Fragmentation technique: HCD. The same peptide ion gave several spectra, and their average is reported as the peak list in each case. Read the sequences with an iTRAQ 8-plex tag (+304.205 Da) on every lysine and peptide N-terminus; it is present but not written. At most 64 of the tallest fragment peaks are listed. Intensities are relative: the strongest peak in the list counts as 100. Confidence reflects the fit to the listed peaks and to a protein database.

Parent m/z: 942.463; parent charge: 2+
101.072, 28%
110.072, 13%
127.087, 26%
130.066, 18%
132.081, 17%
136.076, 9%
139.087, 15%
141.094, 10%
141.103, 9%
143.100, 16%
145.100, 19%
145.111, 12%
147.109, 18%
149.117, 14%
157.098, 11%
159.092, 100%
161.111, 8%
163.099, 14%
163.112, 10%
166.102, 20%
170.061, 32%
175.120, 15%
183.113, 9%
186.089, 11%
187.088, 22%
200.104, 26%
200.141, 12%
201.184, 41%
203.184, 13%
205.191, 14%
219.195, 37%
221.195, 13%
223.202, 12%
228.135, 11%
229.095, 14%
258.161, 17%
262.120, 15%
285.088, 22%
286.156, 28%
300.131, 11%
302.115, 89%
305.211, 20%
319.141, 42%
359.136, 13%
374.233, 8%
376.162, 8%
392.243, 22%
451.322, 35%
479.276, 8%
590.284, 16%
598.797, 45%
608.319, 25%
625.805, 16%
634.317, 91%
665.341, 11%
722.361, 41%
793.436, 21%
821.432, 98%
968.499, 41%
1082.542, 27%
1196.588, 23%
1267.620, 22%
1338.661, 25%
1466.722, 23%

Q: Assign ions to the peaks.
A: 319.14 [y2 +WN], 392.24 [b1 +S], 479.28 [b2 +S], 608.32 [b3 +E], 665.34 [b4 +G], 722.36 [b5 +G], 821.43 [b6 +V], 968.50 [b7 +F], 1082.54 [b8 +N], 1196.59 [b9 +N], 1267.62 [b10 +A], 1338.66 [b11 +A], 1466.72 [b12 +Q], 302.12 [y2-NH3], 793.44 [a6], 300.13 [int(NNA)], 376.16 [int(FNN)], 101.07 [immonium Q], 159.09 [immonium W], 305.21 [tag ion]

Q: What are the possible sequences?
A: SSEGGVFNNAAQVWN (almost certain, 99%)

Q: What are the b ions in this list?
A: b1, b2, b3, b4, b5, b6, b7, b8, b9, b10, b11 and b12.

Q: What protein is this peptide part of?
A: Superoxide dismutase [Fe] (sodB, P0AGD3), residues 59 to 73.

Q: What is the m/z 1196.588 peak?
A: The peak at m/z 1196.588 is b9: the first 9 residues (SSEGGVFNN), charge 1+.